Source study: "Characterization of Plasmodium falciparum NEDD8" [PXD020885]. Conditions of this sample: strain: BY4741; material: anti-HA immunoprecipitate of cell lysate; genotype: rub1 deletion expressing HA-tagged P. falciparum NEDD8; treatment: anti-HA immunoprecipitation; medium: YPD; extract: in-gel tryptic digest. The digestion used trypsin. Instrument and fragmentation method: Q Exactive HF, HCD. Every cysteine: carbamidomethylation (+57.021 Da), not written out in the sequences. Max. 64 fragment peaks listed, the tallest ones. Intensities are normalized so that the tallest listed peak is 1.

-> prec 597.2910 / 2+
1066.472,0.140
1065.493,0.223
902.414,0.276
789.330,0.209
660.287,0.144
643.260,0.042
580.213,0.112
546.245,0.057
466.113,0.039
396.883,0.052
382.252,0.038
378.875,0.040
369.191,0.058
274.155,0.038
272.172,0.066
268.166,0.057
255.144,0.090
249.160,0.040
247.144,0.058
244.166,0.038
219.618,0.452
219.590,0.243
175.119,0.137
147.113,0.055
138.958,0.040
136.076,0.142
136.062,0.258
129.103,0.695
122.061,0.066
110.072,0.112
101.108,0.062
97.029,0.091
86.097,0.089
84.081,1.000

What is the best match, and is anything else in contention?
#1 KYLENCNPR, probability 0.99

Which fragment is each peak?
immonium K-NH3 at 84.081; immonium L/I at 86.097; a1 at 101.108; immonium Y at 136.076; y1 at 175.119; y2-NH3 at 255.144; y2 at 272.172; b2-H2O at 274.155; y3-NH3 at 369.191; y4 at 546.245; y5-NH3 at 643.260; y5 at 660.287; y6 at 789.330; y7 at 902.414

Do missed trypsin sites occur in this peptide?
Missed sites: 1, after K1.

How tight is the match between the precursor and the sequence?
The error is +1.3 ppm, given a calculated m/z of 597.2902.